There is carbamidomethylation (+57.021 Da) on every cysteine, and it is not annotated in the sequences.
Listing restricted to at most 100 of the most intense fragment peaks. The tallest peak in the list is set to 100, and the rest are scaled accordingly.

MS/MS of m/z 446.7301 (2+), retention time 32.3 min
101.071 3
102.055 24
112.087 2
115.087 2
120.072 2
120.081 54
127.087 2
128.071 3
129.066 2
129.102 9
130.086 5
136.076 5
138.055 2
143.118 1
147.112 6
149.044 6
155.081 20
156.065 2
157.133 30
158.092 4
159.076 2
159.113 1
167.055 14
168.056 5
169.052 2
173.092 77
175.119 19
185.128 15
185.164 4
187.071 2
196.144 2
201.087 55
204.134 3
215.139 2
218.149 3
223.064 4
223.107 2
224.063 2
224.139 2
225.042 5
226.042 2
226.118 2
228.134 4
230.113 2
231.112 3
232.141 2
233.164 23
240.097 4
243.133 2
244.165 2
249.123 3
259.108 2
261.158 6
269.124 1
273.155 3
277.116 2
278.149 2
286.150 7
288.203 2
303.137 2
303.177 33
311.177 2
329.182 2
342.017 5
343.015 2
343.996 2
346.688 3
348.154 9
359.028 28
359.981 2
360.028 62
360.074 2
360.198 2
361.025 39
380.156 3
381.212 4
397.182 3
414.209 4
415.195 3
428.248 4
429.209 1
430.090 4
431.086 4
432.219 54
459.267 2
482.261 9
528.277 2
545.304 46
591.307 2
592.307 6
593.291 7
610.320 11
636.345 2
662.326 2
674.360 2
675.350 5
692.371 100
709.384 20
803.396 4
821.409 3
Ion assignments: 692.371 = y5; 173.092 = a2; 201.087 = b2; 432.219 = y3; 120.081 = immonium F; 545.304 = y4; 303.177 = y2; 102.055 = immonium E; 233.164 = internal-FI-CO; 175.119 = y1; 348.154 = b3; 286.150 = y2-NH3; 261.158 = internal-FI; 675.350 = y5-NH3; 414.209 = y3-H2O; 803.396 = y6-H2O; 158.092 = y1-NH3; 821.409 = y6; 415.195 = y3-NH3; 346.688 = y5^2+; 273.155 = y4^2+; 101.071 = immonium Q; 249.123 = internal-EF-CO; 528.277 = y4-NH3; 277.116 = internal-EF; 243.133 = internal-IE; 259.108 = internal-EF-H2O; 215.139 = internal-IE-CO; 674.360 = y5-H2O; 112.087 = immonium R-NH3
Putative IDs:
#1 AEFIEQR, confident
Mods: none | Elemental formula: C39H61N11O13 | Theoretical neutral mass: 891.4450 Da | Error: +0.7 ppm | Share of listed intensity explained: 57% | Neutral mass: 891.446 Da | Order not fixed by the main ion series: none
Likely co-fragmented peptide: ALVQTYAK [z=2] - 147.112 = y1; 185.128 = b2; 218.149 = y2; 381.212 = y3; 482.261 = y4; 610.320 = y5; 709.384 = y6

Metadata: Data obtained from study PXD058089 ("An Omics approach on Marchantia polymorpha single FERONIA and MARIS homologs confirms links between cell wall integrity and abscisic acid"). The material is from Marchantia polymorpha. The sample: run type: fraction series; material: thallus with rhizoids; pooled conditions: Tak-1, Tak-2, Mpfer-1, Mpmri-1; extract: strong cation exchange fractionation; fraction: SCX fraction 6. Digestion protease: trypsin. Note that the data were acquired on Q Exactive Plus with HCD fragmentation.